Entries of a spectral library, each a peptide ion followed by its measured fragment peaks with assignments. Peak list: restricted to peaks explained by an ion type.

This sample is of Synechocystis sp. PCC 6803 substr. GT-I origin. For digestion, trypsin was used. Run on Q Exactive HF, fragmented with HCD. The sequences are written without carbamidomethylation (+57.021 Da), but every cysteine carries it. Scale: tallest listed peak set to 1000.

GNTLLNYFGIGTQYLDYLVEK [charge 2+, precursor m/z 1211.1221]
[172.072,94] [b2]
[255.109,249] [b3-H2O]
[258.145,155] [y2-H2O]
[273.119,445] [b3]
[276.156,190] [y2]
[358.209,109] [a4]
[368.194,351] [b4-H2O]
[375.224,196] [y3]
[386.203,253] [b4]
[481.277,95] [b5-H2O]
[488.309,188] [y4]
[499.287,97] [b5]
[596.305,228] [b6-NH3]
[651.372,290] [y5]
[759.367,255] [b7-NH3]
[766.399,324] [y6]
[776.393,148] [b7]
[879.479,155] [y7]
[906.436,124] [b8-NH3]
[963.459,106] [b9-NH3]
[1042.544,170] [y8]
[1076.541,112] [b10-NH3]
[1170.600,109] [y9]
[1271.647,171] [y10]
[1310.664,97] [y11-H2O]
[1328.675,1000] [y11]
[1441.758,173] [y12]
[1498.779,815] [y13]
[1645.850,711] [y14]
[1808.911,314] [y15]
[1922.958,375] [y16]
[2036.024,126] [y17]
Probability: 99%

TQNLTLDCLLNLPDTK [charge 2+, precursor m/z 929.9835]
[147.113,39] [y1]
[200.140,99] [int(NL-CO)]
[202.119,31] [a2]
[212.103,48] [b2-H2O]
[213.087,66] [b2-NH3]
[228.134,102] [int(NL)]
[230.114,745] [b2]
[230.149,36] [y2-H2O]
[243.109,44] [int(QN)]
[248.161,331] [y2]
[311.172,89] [int(NLT-H2O)]
[314.134,54] [int(PDT)]
[327.130,76] [b3-NH3]
[329.182,63] [int(NLT)]
[344.157,486] [b3]
[363.187,58] [y3]
[389.150,40] [int(LDC)]
[429.246,86] [a4]
[439.230,35] [b4-H2O]
[440.213,50] [b4-NH3]
[442.231,83] [y4-H2O]
[457.241,163] [b4]
[460.240,1000] [y4]
[502.231,36] [int(LDCL)]
[540.278,92] [b5-H2O]
[541.262,40] [b5-NH3]
[558.290,71] [b5]
[573.325,240] [y5]
[653.364,57] [b6-H2O]
[670.340,43] [y6-NH3]
[687.368,260] [y6]
[800.452,168] [y7]
[913.539,75] [y8]
[1073.567,173] [y9]
[1172.592,34] [b10]
[1188.594,341] [y10]
[1301.679,299] [y11]
[1399.724,50] [b12]
[1402.726,407] [y12]
[1515.811,93] [y13]
[1629.854,171] [y14]
Probability: 99%